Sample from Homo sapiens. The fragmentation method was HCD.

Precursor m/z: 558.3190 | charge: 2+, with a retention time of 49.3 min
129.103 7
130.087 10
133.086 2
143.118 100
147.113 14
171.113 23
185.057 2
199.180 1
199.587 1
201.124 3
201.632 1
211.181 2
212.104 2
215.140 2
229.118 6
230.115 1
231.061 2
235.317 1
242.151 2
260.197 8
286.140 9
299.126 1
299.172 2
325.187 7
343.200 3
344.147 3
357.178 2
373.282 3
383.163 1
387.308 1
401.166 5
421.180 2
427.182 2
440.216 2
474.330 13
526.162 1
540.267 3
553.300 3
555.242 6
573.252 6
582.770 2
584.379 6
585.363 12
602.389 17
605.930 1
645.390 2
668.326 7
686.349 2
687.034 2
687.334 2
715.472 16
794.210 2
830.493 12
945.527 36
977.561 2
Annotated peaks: 147.113 y1, 260.197 y2, 373.282 y3, 474.330 y4, 602.389 y5, 715.472 y6, 830.493 y7, 945.527 y8, 171.113 b2, 286.140 b3, 401.166 b4, 129.103 y1-H2O, 130.087 y1-NH3, 584.379 y5-H2O, 585.363 y5-NH3, 143.118 a2, 201.124 internal-LD-CO, 212.104 internal-QT-H2O, 215.140 internal-TL, 229.118 internal-LD, 230.115 internal-QT, 231.061 internal-DD, 242.151 internal-IQ, 325.187 internal-IQT-H2O, 343.200 internal-IQT, 344.147 internal-LDD, 357.178 internal-DIQ
Best hit: GLDDIQTLIK
ID confidence: confident
Other contenders: n/a
Mods: none
Calculated mass: 1114.6234 Da
Share of listed intensity explained: 84%
Bond coverage: 8 of 9
Protein's organism: Homo sapiens